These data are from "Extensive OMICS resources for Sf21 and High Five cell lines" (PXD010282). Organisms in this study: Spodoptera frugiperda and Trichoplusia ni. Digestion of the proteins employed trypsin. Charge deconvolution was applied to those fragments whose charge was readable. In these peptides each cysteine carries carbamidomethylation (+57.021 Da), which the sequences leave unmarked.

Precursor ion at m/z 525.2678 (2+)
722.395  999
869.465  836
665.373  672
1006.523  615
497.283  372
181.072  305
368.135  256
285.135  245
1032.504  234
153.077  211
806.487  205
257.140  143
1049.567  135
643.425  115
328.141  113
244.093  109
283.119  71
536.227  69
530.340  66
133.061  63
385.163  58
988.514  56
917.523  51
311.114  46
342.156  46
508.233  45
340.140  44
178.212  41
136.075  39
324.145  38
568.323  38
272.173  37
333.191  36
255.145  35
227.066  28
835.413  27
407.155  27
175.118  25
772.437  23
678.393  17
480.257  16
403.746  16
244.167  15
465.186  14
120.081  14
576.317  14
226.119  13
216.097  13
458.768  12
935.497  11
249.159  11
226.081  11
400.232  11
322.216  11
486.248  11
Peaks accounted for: imm F (120.081), a1 (153.077), y1 (175.118), b1 (181.072), internal-GPA (226.119), y2-NH3 (255.145), y2 (272.173), b2 (328.141), y7++ (333.191), b3 (385.163), y4 (400.232), y5-NH3 (480.257), y5 (497.283), y6 (568.323), y7 (665.373), y8 (722.395), y9 (869.465)
Match: (carb)-HFGPAPGAPR
Estimated probability: 0.90
Theoretical neutral mass: 1048.5203 Da
Precursor mass error: +0.7 ppm
Matched intensity: 56%
Cleavages seen: 8 of 9
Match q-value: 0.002
Precursor neutral mass: 1048.521 Da
Order taken from the database: G7-A8